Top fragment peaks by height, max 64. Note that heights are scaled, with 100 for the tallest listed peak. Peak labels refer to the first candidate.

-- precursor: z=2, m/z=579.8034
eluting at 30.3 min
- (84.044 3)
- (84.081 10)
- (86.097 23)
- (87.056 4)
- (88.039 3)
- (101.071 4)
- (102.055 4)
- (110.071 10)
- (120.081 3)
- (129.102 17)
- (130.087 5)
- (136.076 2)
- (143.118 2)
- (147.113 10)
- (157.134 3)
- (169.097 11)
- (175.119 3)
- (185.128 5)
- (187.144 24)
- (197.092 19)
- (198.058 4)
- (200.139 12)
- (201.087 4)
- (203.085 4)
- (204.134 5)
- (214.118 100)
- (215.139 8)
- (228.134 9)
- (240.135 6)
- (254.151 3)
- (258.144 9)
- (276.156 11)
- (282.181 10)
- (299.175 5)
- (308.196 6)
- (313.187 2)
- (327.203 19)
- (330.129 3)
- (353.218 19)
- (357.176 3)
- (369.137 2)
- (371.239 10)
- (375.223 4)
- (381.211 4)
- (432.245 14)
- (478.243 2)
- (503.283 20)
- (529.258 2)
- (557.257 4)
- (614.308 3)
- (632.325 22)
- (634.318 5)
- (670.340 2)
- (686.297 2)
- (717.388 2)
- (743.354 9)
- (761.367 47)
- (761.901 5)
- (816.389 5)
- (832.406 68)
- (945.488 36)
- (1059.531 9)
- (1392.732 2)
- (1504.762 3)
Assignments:
147.11 → y1 +K
276.16 → y2 +E
375.22 → y3 +V
432.25 → y4 +G
503.28 → y5 +A
632.33 → y6 +E
761.37 → y7 +E
832.41 → y8 +A
945.49 → y9 +L
1059.53 → y10 +N
214.12 → b2 +VN
327.20 → b3 +L
129.10 → y1-H2O
130.09 → y1-NH3
258.14 → y2-H2O
614.31 → y6-H2O
743.35 → y7-H2O
197.09 → b2-NH3
381.21 → b4-NH3
157.13 → int. LA-CO
185.13 → int. LA
200.14 → int. NL-CO
201.09 → int. AE
228.13 → int. NL
330.13 → int. AEE
357.18 → int. EAGV
84.04 → immonium E-H2O
84.08 → immonium K-NH3
86.10 → immonium L/I
87.06 → immonium N
102.06 → immonium E
Proposed peptides:
1. VNLAEEAGVEK 0.99
Modified residues: none | Molecular formula: C49H83N13O19 | Calculated monoisotopic mass: 1157.5928 Da | Precursor error: -0.5 ppm | Intensity explained: 74% | Protein match: Glucose-6-phosphate isomerase (SMACR_00816, A0A8S9A3C7) | Residues: 78-88 | Peptide ends: one end was not made by the enzyme | Stretches of unproven order: none

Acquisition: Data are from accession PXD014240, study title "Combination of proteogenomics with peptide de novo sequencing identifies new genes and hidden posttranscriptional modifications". Sampled organism(s): Sordaria macrospora. Sample conditions: strain: R19027 (wild type); genotype: wild type; genome: PRJNA391581; material: mycelium; time: 7 days; medium: BMM liquid medium; method: trypsin digestion, pH 8. Cleaved with trypsin.